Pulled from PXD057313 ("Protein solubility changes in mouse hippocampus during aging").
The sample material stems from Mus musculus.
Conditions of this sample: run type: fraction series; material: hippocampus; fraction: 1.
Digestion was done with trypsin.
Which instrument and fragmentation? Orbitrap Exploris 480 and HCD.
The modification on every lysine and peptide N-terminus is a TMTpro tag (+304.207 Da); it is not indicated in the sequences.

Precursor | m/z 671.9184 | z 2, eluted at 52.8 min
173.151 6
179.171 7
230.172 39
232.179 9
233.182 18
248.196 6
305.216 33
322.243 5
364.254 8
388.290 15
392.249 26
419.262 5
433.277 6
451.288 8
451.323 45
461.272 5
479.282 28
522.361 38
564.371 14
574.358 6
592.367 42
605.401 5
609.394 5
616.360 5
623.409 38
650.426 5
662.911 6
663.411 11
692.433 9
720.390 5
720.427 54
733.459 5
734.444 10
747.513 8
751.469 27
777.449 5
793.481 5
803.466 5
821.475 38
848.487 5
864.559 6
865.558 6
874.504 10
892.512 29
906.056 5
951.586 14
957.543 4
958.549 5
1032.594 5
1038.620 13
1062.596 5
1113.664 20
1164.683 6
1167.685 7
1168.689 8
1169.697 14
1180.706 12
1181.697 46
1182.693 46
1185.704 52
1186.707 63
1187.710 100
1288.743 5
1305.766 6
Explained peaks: y1 451.32, y2 522.36, y3 623.41, y4 751.47, y5 864.56, y6 951.59, b1 392.25, b2 479.28, b3 592.37, b4 720.43, b5 821.48, b6 892.51, y3-H2O 605.40, y4-H2O 733.46, y4-NH3 734.44, b2-H2O 461.27, b3-H2O 574.36, b5-H2O 803.47, b6-H2O 874.50, a1 364.25, a2 451.29, a3 564.37, a4 692.43, a5 793.48, precursor-H2O 2+ 662.91, whole tag 305.22, y5 13C 865.56
Sequence: SSLQTAK
ID confidence: 0.99
Mass error: +8.1 ppm
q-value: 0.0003
Order not shown by the fragments: none